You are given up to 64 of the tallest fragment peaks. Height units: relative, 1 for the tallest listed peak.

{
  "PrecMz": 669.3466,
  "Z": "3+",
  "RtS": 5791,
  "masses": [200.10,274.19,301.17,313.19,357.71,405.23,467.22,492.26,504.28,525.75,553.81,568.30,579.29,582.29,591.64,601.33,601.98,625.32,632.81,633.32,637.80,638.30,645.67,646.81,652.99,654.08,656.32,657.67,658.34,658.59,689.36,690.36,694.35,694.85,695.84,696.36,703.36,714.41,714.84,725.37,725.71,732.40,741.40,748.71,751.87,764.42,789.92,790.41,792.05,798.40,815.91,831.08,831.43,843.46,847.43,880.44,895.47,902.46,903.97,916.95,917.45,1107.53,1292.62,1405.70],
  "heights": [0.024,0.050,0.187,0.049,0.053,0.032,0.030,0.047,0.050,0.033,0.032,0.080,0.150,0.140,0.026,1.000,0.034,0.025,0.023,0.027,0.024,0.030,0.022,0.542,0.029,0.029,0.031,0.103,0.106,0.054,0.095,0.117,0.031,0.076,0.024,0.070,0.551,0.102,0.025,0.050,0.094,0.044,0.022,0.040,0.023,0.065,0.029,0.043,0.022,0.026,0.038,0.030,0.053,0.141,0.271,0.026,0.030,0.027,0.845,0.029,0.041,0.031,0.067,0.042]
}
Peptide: AQLDDIWHALEIPTEVR
Conf.: very strong
Runners-up: none
PTMs: none; Molecular formula: C90H140N24O28; Calculated mass: 2005.0269 Da
Matched peaks:
200.10,b2
274.19,y2
301.17,y5^2
313.19,b3
357.71,y6^2
504.28,y4
525.75,b9^2
582.29,b10^2
601.33,y5
638.30,b11-17^2
645.67,y16^3
646.81,b11^2
656.32,b6
694.35,b12-18^2
694.85,b12-17^2
703.36,b12^2
714.41,y6
732.40,y12^2
789.92,y13^2
790.41,y13^2+i
843.46,y7
847.43,y14^2
903.97,y15^2
1292.62,b11
1405.70,b12

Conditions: Proteolysis: trypsin. Instrument used: LTQ Orbitrap Velos. Fragmentation used: CID.